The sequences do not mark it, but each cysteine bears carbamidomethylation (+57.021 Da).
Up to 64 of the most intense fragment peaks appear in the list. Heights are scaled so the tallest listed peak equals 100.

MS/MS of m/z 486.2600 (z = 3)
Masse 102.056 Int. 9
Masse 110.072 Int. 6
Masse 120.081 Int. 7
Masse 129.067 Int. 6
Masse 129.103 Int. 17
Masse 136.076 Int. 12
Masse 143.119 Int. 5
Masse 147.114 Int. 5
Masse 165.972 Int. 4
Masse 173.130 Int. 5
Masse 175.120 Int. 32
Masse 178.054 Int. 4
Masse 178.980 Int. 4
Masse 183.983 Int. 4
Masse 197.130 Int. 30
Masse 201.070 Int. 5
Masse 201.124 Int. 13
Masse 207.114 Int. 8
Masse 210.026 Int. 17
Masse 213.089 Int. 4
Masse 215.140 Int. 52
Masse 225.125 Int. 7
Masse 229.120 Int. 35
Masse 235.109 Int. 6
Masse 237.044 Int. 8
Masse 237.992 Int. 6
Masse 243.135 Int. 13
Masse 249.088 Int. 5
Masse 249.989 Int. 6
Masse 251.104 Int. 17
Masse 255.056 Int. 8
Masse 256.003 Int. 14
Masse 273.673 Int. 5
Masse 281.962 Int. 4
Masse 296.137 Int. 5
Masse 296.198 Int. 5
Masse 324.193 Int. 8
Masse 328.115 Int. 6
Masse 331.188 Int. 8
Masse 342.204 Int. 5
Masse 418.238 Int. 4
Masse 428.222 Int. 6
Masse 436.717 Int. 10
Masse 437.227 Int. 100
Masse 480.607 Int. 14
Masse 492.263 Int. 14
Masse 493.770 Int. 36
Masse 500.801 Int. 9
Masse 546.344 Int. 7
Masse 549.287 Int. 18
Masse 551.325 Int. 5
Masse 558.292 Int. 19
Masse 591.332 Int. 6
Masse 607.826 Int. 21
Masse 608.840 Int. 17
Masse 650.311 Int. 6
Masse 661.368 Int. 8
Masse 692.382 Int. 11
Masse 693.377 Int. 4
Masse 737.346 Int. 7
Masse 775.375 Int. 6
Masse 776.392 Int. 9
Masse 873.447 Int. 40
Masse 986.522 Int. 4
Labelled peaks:
y1 175.120
y4 546.344
y4++ 273.673
y5 661.368
y5++ 331.188
y6 776.392
y7 873.447
y7++ 437.227
y8++ 493.770
y9++ 558.292
y10++ 607.826
b2 243.135
b3 342.204
y7-H2O++ 428.222
y9-H2O++ 549.287
b2-H2O 225.125
b3-H2O 324.193
a1 102.056
a2 215.140
internal VE-CO 201.124
internal PD 213.089
internal VE 229.120
internal PDD 328.115
Ranked matches:
1. EIVELPDDKKDR [confident]
Modifications: none; Calculated monoisotopic mass: 1455.7569 Da; Precursor error: +0.9 ppm; Intensity explained: 57%; Cleavages seen: 8 of 11; Neutral mass: 1455.758 Da; Stretches of unproven order: E1-I2, K9-D11

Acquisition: Digestion: trypsin. Instrument for these spectra: Q Exactive.